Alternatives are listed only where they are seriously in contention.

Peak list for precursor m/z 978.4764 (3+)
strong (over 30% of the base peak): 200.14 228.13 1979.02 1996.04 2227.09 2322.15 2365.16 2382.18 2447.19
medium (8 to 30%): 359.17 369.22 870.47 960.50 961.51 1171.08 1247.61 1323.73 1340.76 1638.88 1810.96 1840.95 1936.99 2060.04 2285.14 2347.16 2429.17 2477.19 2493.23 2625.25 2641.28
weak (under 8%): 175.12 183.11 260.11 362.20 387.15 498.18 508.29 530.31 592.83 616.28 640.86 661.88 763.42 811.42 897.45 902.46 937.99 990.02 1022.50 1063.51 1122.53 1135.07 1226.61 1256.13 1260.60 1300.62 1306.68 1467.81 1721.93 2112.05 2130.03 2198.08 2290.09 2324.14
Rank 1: NLMQPSSDWATSM(+15.99)QPPSPPRPSRPPR - probable
Modified residues: oxidation on M13; Elemental formula: C125H197N39O39S2; Matched intensity: 30%; Backbone bonds with an ion: 9 of 25; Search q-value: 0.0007; Stretches of unproven order: N1-L2, P5-W9, T11-Q14, P15-S17, P18-R23
Matched peaks: y1 (175.12), a2 (200.14), b2 (228.13), b3 (359.17), y3 (369.22), PSSD internal (387.15), y9^2+ (530.31), y12-H2O^2+ (661.88), y16-CH4SO^2+ (870.47), y16^2+ (902.46), y17^2+ (937.99), y12-NH3 (1323.73), y12 (1340.76), y15-CH4SO (1638.88), y17-CH4SO (1810.96), y22-H2O (2429.17), y22 (2447.19)

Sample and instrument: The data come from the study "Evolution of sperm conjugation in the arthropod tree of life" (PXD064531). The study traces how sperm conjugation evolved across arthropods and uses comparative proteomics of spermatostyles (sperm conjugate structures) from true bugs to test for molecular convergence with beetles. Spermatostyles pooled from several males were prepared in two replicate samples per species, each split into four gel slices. Sample details: organism: Cuerna striata; material: spermatostyles (pooled from several males); extract: SDS-PAGE gel slice, in-gel tryptic digest; fraction: gel slice 2. Protease: trypsin. Acquisition instrument: Orbitrap Fusion Lumos.